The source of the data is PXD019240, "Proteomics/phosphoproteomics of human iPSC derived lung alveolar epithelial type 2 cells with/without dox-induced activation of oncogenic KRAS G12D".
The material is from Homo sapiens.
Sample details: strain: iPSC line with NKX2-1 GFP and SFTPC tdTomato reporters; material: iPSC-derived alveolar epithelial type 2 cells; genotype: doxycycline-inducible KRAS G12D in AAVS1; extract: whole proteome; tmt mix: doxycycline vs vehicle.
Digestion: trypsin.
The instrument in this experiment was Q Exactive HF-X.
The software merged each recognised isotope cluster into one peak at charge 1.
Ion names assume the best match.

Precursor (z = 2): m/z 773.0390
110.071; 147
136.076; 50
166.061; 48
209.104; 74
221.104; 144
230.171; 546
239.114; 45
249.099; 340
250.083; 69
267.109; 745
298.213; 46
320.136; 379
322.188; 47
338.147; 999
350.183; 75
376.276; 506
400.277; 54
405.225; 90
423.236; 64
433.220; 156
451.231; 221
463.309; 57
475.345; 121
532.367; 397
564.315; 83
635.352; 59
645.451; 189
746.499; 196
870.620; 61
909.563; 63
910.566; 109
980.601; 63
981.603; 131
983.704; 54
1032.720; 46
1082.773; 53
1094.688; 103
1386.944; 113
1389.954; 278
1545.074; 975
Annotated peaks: prec (1545.074), tag ion (230.171), y1 (376.276), b4 (870.620), y2 (463.309), b5 (983.704), b2 (400.277), b6 (1082.773), y5 (1032.720)
ID: [TMT6plex]-GLIK[TMT6plex]LVSK[TMT6plex] 0.90
PTMs: a TMT 6/10/11-plex tag on the N-terminus, a TMT 6/10/11-plex tag on K4 and a TMT 6/10/11-plex tag on K8; Theoretical neutral mass: 1544.0634 Da; Mass error: +0.0 ppm; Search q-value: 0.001; Protein match: Small ribosomal subunit protein eS25 (RPS25, P62851); Neutral mass: 1544.063 Da